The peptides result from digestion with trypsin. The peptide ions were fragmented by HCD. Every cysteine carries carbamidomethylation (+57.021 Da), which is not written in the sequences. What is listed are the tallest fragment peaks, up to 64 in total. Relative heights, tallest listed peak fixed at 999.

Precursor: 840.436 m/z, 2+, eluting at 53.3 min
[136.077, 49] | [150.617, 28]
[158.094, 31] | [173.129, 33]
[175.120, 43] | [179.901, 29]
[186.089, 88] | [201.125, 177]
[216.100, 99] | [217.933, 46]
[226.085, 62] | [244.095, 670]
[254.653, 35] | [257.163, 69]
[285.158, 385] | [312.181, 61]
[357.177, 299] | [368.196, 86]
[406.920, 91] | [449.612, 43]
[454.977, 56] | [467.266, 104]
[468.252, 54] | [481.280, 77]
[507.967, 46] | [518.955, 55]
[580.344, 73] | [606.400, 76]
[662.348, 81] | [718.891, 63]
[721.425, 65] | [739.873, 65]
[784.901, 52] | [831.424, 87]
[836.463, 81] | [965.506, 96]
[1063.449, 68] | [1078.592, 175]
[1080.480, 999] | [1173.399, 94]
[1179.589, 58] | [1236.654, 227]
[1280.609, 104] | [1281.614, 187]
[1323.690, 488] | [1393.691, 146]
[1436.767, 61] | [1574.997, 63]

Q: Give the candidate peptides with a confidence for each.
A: NEISGTLEDDFLKAK (0.99)

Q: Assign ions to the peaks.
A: 606.40 -> y5, 721.43 -> y6, 836.46 -> y7, 965.51 -> y8, 1078.59 -> y9, 1236.65 -> y11, 1323.69 -> y12, 662.35 -> y12++, 1436.77 -> y13, 718.89 -> y13++, 244.10 -> b2, 357.18 -> b3, 201.13 -> y2-NH3, 226.09 -> b2-H2O, 216.10 -> a2, 831.42 -> precursor-H2O++

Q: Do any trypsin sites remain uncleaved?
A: Missed after K13; count 1.

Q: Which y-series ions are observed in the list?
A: y5, y6, y7, y8, y9, y11, y12 and y13.